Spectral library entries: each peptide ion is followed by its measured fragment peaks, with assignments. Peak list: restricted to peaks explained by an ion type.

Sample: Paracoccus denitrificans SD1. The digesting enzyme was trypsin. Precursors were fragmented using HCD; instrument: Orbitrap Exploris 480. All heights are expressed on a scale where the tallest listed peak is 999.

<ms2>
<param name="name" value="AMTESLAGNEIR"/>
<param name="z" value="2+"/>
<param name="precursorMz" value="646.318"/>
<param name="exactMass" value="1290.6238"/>
<mz_array>104.0535 158.0923 173.1276 175.0899 175.1189 201.1223 203.0838 203.1019 213.0863 215.0832 231.0970 233.0941 286.1211 288.2029 300.1192 304.1322 318.1293 415.1638 417.2409 433.1739 502.1925 520.2021 531.2897 536.2755 588.3102 601.7895 615.2753 637.3109 659.3467 772.4293 841.4453 842.4308 859.4619 970.4965 988.5042 1071.5334 1072.5164 1089.5524</mz_array>
<intensity_array>86 19 39 607 239 22 461 182 83 39 281 57 155 200 135 172 120 100 46 20 66 21 80 114 797 50 46 38 999 441 36 48 979 60 357 45 35 491</intensity_array>
<label>"imm M" "y1-NH3" "int(SL-CO)" "a2" "y1" "int(SL)" "b2" "int(TE-CO)" "int(TE-H2O)" "int(MT-H2O)" "int(TE)" "int(MT)" "b3-H2O" "y2" "int(TES-H2O)" "b3" "int(TES)" "b4-H2O" "y3" "b4" "b5-H2O" "b5" "y4" "y10-H2O^2+" "y5" "y11-H2O^2+" "b6-H2O" "p-H2O^2+" "y6" "y7" "y8-H2O" "y8-NH3" "y8" "y9-H2O" "y9" "y10-H2O" "y10-NH3" "y10"</label>
</ms2>
Est. probability: 99%

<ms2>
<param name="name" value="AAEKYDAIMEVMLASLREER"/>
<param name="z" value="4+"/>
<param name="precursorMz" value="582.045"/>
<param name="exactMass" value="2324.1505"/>
<mz_array>175.1185 201.1242 217.1363 229.1191 233.0952 245.1318 261.0898 279.0970 304.1618 360.1605 395.2147 407.1891 430.7328 463.2154 478.2297 487.2751 544.2803 552.7946 563.2809 602.3290 657.8433 666.8502 678.3109 721.3500 723.3649 732.3694 749.3447 843.4305 862.4305 956.5115 963.4713 993.4719 1122.5154</mz_array>
<intensity_array>161 66 32 27 79 18 168 19 210 68 24 19 104 22 74 264 22 619 19 635 103 937 106 39 31 999 582 38 375 70 26 69 34</intensity_array>
<label>"y1" "int(SL)" "int(IM-CO)" "int(EV)" "int(ME-CO)" "int(IM)" "int(ME)" "int(YD)" "y2" "int(MEV)" "y6^2+" "int(KYD)" "y7^2+" "int(YDAI)" "int(KYDA)" "y8^2+" "y9-NH3^2+" "y9^2+" "b5" "y10^2+" "y11-H2O^2+" "y11^2+" "b6" "a7" "y12-H2O^2+" "y12^2+" "b7" "y7-NH3" "b8" "y8-NH3" "y16^2+" "b9" "b10"</label>
</ms2>
Est. probability: 99%

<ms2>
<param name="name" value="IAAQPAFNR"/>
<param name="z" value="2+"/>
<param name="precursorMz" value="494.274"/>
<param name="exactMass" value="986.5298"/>
<mz_array>70.0659 84.0450 86.0970 87.0558 101.0714 120.0811 141.1021 157.1337 169.0971 175.1190 185.1284 200.1030 256.1651 289.1626 302.6636 436.2298 587.2943 604.3208 715.3519 732.3784 803.4141 874.4583</mz_array>
<intensity_array>69 35 999 24 82 22 23 114 25 109 207 66 43 26 50 22 25 370 19 28 92 101</intensity_array>
<label>"imm P" "imm Q-NH3" "imm L/I" "imm N" "imm Q" "imm F" "int(PA-CO)" "a2" "int(PA)" "y1" "b2" "int(AQ)" "b3" "y2" "y5^2+" "y3" "y5-NH3" "y5" "y6-NH3" "y6" "y7" "y8"</label>
</ms2>
Est. probability: 99%

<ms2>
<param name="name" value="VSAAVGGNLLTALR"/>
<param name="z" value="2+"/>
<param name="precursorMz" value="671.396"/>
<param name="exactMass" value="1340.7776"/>
<mz_array>131.0817 143.0815 143.1175 158.0929 159.0762 159.1122 169.0969 171.1126 175.1189 187.1074 187.1441 197.1288 215.1391 230.1131 240.1340 242.1492 258.1446 299.1708 301.1860 311.1705 329.1817 400.2549 410.2397 428.2524 460.2864 573.3693 686.4503 800.5002 857.5236 914.5408 1013.6132 1084.6450 1242.7146</mz_array>
<intensity_array>32 34 110 23 36 40 165 79 177 136 40 37 28 140 303 69 222 39 152 42 392 36 23 54 83 121 36 63 197 999 389 150 23</intensity_array>
<label>"int(SA-CO)" "int(AA)" "int(AV-CO)" "y1-NH3" "int(SA)" "a2" "b2-H2O" "int(AV)" "y1" "b2" "int(LT-CO)" "int(LT-H2O)" "int(LT)" "int(SAA)" "b3-H2O" "int(AAV)" "b3" "int(AAVG)" "a4" "b4-H2O" "b4" "a5" "b5-H2O" "b5" "y4" "y5" "y6" "y7" "y8" "y9" "y10" "y11" "y13"</label>
</ms2>
Est. probability: 99%

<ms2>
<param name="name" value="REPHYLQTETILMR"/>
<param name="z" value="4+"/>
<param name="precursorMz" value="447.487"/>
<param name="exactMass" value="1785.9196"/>
<mz_array>136.0758 158.0924 175.1190 187.1441 210.1256 213.0873 215.1387 231.0962 260.6349 286.1511 289.1328 306.1594 342.1665 398.7084 402.2162 419.2437 462.7376 504.2564 513.2607 520.2623 532.3280 568.7785 577.7833 619.3018 628.3052 633.3748 655.3281 683.3259 744.4072 768.4110 796.4091 924.4684</mz_array>
<intensity_array>264 49 293 154 56 66 53 40 199 139 92 350 387 272 52 999 455 416 170 321 312 120 130 189 52 451 44 160 40 45 215 91</intensity_array>
<label>"imm Y" "y1-NH3" "y1" "int(TI-CO)" "y3^2+" "int(TE-H2O)" "int(TI)" "int(TE)" "b4^2+" "b2" "y2-NH3" "y2" "b5^2+" "b6^2+" "y3-NH3" "y3" "b7^2+" "b8-H2O^2+" "b8^2+" "b4" "y4" "b9-H2O^2+" "b9^2+" "b10-H2O^2+" "b10^2+" "y5" "a5" "b5" "y6-H2O" "a6" "b6" "b7"</label>
</ms2>
Est. probability: 99%

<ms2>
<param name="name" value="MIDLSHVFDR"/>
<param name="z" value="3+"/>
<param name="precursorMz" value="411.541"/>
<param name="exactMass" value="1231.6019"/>
<mz_array>86.0970 88.0398 104.0532 110.0716 112.0872 120.0810 158.0926 175.1189 183.1133 197.1032 201.1232 209.1398 217.1368 225.0982 229.1183 237.1353 245.1315 273.1194 290.1448 316.1499 324.1660 337.1741 342.2031 371.6868 380.6898 428.2277 437.2148 453.2100 485.7386 494.7462 536.2830 551.2891 673.3407 742.3553 760.3723 873.4495 988.4944</mz_array>
<intensity_array>590 19 872 310 19 105 16 401 23 61 492 35 999 134 231 16 57 14 20 24 43 430 40 71 343 38 501 72 58 549 496 219 326 14 399 91 88</intensity_array>
<label>"imm L/I" "imm D" "imm M" "imm H" "imm R-NH3" "imm F" "y1-NH3" "y1" "int(LS-H2O)" "int(SH-CO)" "int(LS)" "int(HV-CO)" "a2" "int(SH)" "int(ID)" "int(HV)" "b2" "y2-NH3" "y2" "int(DLS)" "int(SHV)" "y5^2+" "int(IDL)" "y6-H2O^2+" "y6^2+" "y7-H2O^2+" "y3" "int(DLSH)" "y8-H2O^2+" "y8^2+" "y4" "y9^2+" "y5" "y6-H2O" "y6" "y7" "y8"</label>
</ms2>
Est. probability: 99%